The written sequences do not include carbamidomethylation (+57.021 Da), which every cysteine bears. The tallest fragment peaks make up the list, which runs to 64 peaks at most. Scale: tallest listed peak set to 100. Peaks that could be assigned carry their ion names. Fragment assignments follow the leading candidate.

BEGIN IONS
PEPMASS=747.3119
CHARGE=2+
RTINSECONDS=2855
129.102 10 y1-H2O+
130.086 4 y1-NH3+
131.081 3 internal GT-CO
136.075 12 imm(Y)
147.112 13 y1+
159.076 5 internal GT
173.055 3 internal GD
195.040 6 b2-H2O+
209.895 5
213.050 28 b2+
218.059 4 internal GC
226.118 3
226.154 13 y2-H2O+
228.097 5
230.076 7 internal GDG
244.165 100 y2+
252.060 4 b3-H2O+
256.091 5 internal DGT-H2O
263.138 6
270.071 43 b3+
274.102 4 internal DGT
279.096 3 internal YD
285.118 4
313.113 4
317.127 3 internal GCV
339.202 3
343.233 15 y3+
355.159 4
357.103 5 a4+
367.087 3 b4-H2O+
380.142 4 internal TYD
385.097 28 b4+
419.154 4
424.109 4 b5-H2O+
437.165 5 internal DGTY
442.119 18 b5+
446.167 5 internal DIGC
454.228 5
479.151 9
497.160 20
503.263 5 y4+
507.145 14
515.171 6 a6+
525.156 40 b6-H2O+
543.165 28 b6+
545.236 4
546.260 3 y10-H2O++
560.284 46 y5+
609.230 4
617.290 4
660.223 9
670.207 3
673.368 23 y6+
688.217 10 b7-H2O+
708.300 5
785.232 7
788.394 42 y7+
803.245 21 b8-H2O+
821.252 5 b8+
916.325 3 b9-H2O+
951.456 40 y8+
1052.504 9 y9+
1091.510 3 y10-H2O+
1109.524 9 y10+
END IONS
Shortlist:
#1 DN[Ammonia-loss]GDGTYDIGCVPK	0.70
Observed mass: 1492.609 Da

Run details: Sample species: Actinia fragacea. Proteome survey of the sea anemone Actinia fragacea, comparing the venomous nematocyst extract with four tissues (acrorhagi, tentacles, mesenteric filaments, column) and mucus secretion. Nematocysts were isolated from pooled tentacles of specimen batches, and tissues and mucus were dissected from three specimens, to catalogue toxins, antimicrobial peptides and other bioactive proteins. Conditions of this sample: extract: SDT buffer protein extract, trypsin digest. Enzyme used for proteolysis: trypsin. The peptide ions were fragmented by HCD; the mass spectrometer was Q Exactive HF.